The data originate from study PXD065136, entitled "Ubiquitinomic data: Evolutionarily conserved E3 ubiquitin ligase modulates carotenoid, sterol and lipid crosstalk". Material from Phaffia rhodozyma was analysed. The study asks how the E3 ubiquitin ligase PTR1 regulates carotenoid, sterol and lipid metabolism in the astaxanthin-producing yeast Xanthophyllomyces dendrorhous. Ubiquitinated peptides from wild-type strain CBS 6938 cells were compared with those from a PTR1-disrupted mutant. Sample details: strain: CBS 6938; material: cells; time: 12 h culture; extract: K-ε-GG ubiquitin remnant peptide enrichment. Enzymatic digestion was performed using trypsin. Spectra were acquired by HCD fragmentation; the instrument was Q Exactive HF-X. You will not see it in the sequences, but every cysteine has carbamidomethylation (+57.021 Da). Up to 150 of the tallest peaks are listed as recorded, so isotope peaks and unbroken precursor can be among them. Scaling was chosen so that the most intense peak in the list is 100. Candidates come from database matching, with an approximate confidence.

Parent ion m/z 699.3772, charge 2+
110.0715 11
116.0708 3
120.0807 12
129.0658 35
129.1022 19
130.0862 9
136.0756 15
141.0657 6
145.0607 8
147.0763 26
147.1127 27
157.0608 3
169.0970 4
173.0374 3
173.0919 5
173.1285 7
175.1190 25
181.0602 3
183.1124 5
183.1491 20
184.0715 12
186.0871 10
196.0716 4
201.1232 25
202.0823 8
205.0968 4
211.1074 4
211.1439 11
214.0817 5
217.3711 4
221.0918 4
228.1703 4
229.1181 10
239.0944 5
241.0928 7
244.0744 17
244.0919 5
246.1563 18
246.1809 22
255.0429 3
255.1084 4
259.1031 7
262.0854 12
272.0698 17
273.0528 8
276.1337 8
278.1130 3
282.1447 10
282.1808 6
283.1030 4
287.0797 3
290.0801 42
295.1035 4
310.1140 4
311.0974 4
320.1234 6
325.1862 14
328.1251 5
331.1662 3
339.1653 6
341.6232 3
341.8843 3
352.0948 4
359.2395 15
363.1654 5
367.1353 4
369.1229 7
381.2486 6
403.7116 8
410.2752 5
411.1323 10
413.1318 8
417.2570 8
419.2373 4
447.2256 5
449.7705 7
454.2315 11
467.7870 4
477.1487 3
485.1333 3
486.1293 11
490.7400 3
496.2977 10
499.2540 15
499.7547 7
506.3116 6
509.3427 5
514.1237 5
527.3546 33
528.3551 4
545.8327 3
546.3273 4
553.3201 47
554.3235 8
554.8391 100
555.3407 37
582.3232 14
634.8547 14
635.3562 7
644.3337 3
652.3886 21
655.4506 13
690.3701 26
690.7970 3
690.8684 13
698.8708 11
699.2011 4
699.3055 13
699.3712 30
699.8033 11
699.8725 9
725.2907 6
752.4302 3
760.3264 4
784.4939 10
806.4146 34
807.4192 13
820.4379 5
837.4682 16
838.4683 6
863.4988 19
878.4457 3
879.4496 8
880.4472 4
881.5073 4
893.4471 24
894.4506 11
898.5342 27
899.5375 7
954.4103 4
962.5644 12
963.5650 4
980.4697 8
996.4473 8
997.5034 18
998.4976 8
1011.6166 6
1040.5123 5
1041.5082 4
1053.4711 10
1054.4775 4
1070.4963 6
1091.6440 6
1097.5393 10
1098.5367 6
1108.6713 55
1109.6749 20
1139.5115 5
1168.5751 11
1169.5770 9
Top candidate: ECPLNEKPAIVK
Assignment confidence: near certain
PTMs: only the fixed ones
Elemental formula: C61H104N16O19S
Theoretical neutral mass: 1396.7384 Da
Mass error: +1.0 ppm
Bond coverage: 9 of 11
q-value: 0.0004
Neutral mass: 1396.740 Da
Order not fixed by the main ion series: P8-I10
Peak labels: y1-H2O = 129.1022, y1-NH3 = 130.0862, y1 = 147.1127, y2-H2O = 228.1703, y2 = 246.1809, a2 = 262.0854, b2-H2O = 272.0698, internal-PAI = 282.1808, b2 = 290.0801, internal-PLN = 325.1862, b3-H2O = 369.1229, internal-PAIV = 381.2486, internal-KPAI = 410.2752, y8^2+ = 449.7705, internal-PLNE = 454.2315, y9^2+ = 506.3116, y5 = 527.3546, y5 13C = 528.3551, y10-H2O^2+ = 545.8327, y10-NH3^2+ = 546.3273, y10^2+ = 554.8391, y10^2+ 13C = 555.3407, internal-PLNEK = 582.3232, y11^2+ = 634.8547, y11^2+ 13C = 635.3562, y6 = 655.4506, parent-H2O^2+ = 690.3701, parent-H2O^2+ 13C = 690.8684, parent^2+ = 699.3712, parent^2+ 13C = 699.8725, b6-H2O = 725.2907, y7 = 784.4939, y8-NH3 = 881.5073, y8 = 898.5342, y8 13C = 899.5375, y9 = 1011.6166, y10-NH3 = 1091.6440, y10 = 1108.6713, y10 13C = 1109.6749